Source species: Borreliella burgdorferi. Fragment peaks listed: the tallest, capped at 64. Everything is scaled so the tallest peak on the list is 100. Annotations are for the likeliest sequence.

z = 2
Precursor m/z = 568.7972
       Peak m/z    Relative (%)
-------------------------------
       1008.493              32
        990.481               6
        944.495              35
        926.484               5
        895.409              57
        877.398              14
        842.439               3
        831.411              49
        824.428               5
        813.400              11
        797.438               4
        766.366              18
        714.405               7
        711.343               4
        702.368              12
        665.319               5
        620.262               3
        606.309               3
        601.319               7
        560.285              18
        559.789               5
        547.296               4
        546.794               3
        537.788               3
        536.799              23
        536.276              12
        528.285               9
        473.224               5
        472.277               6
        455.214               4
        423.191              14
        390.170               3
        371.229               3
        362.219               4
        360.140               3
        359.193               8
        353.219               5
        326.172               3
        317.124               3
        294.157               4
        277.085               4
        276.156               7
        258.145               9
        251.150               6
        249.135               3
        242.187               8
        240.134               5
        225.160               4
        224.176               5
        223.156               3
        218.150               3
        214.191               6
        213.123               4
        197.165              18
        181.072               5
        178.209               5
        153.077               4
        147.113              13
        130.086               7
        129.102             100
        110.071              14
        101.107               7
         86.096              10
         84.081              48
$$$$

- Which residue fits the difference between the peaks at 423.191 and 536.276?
  The separation is 113.085, consistent with leucine or isoleucine (L/I) at residue mass 113.084.

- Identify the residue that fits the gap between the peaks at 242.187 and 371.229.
  The spacing of 129.042 matches glutamate (E), whose residue mass is 129.043.

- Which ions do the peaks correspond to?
  147.113,y1 +K
276.156,y2 +E
423.191,y3 +M[+15.9949]
536.276,y4 +L
665.319,y5 +E
766.366,y6 +T
895.409,y7 +E
1008.493,y8 +I
242.187,b2 +KI
371.229,b3 +E
472.277,b4 +T
601.319,b5 +E
714.405,b6 +L
990.481,b8 +M[+15.9949]E
129.102,y1-H2O
130.086,y1-NH3
258.145,y2-H2O
359.193,y3-CH4SO
702.368,y6-CH4SO
831.411,y7-CH4SO
877.398,y7-H2O
944.495,y8-CH4SO
224.176,b2-H2O
225.160,b2-NH3
353.219,b3-H2O
797.438,b7-CH4SO
926.484,b8-CH4SO
101.107,a1
214.191,a2
536.799,prec-CH4SO++
559.789,prec-H2O++
560.285,prec-NH3++
360.140,internal-ETE
390.170,internal-ELM[+15.9949]
473.224,internal-IETE
84.081,Imm-K-NH3
86.096,Imm-L/I

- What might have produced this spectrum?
  KIETELM[+15.9949]EK [high, 99%]

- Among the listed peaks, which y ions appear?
  y1, y2, y3, y4, y5, y6, y7 and y8.

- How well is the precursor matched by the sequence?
  With a calculated m/z of 568.7970, the error comes to +0.3 ppm.